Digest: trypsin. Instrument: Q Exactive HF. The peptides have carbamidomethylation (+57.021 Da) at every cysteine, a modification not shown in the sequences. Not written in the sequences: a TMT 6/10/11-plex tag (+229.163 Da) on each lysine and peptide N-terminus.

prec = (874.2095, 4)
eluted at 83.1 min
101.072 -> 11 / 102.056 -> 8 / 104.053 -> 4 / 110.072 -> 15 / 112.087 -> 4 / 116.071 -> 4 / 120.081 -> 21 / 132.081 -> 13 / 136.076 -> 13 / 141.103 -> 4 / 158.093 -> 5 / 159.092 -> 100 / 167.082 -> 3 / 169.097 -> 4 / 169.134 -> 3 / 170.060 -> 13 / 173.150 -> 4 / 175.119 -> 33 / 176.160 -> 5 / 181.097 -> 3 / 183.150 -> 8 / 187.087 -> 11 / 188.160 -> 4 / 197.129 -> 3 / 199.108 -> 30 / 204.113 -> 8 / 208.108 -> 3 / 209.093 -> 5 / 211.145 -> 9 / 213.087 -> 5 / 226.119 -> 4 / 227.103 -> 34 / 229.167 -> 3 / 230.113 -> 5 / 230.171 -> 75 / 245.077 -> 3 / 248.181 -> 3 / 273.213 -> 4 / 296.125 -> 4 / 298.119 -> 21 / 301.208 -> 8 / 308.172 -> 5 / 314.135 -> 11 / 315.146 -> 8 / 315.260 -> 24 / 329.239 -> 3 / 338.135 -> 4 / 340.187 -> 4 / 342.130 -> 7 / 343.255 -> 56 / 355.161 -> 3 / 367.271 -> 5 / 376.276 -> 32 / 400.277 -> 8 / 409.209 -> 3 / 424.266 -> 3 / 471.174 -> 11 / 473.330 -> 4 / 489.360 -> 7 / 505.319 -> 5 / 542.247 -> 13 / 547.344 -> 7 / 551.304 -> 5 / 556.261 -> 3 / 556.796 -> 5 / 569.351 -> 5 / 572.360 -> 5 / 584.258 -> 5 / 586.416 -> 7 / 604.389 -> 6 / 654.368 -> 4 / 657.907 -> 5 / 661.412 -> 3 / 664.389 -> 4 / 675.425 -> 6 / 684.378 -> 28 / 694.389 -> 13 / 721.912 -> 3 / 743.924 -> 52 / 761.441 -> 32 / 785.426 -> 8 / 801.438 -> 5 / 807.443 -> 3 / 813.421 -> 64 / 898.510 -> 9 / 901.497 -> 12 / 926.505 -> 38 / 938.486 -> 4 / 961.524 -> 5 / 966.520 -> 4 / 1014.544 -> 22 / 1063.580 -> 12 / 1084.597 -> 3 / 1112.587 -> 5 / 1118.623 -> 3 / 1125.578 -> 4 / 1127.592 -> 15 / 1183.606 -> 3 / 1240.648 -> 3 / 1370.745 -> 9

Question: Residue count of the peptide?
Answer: The peptide is 28 residues long.

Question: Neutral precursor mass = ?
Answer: Using (m/z − 1.00728) × 4, the mass is 3492.809 Da.

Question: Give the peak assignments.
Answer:
y1	175.12
y8	966.52
y9	1063.58
y12++	694.39
y13++	743.92
y14++	801.44
y16++	901.50
y18++	1014.54
y20++	1127.59
b1	343.26
b3	569.35
b4	684.38
b5	813.42
b6	926.51
b7	1112.59
b8	1240.65
y1-NH3	158.09
y12-NH3	1370.75
a1	315.26
a5	785.43
a6	898.51
int PA-CO	141.10
int PA	169.10
int VP-CO	169.13
int PI-CO	183.15
int VP	197.13
int PE-CO	199.11
int PE-H2O	209.09
int PI	211.15
int QP	226.12
int PE	227.10
int ED	245.08
int PES-H2O	296.13
int PES	314.14
int WQ	315.15
int PED	342.13
int QPE	355.16
int VPAR	424.27
int PEDE	471.17
int PESLD	542.25
int PEDEI	584.26
Q immonium	101.07
E immonium	102.06
R-NH3 immonium	112.09
F immonium	120.08
W immonium	159.09
tag ion	230.17

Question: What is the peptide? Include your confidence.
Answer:
1. IPEDEIWQPEPESLDVPARPITSTFLER - very strong, 99%

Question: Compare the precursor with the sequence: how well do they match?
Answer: Theory gives m/z 874.2068; the error is then +3.1 ppm.